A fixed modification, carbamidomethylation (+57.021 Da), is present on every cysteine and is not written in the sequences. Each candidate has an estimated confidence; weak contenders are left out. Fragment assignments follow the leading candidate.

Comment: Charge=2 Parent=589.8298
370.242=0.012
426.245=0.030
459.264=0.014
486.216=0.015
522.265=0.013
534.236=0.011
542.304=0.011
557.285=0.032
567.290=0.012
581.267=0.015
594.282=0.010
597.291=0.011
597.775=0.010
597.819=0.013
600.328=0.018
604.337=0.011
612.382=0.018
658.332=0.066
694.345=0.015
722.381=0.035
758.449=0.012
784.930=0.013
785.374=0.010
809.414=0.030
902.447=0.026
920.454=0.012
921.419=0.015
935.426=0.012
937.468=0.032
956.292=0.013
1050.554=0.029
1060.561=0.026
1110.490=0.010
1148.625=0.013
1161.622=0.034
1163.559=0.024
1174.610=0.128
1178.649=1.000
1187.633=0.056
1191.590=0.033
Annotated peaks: 370.242 b3 | 604.337 b5 | 722.381 y6 | 809.414 y7 | 920.454 y8-NH3 | 937.468 y8 | 1050.554 y9 | 1178.649 parent
Leading candidate: KLQSFAVTER [0.90]
PTMs: none; Chemical formula: C52H87N15O16; Calculated mass: 1177.6455 Da; Mass error: -0.4 ppm; Cleavages seen: 5 of 9; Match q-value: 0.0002; Precursor neutral mass: 1177.645 Da; Residues the ladder does not order: A6-R10

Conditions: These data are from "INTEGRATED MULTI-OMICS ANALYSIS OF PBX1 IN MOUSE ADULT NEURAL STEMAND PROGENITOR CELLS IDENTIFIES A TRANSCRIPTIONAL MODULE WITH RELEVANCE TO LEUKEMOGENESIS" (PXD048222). Sampled organism(s): Mus musculus. The peptides result from digestion with trypsin. Spectrometer: timsTOF Pro 2. Fragments with a clear isotope pattern were recalculated as singly charged ions.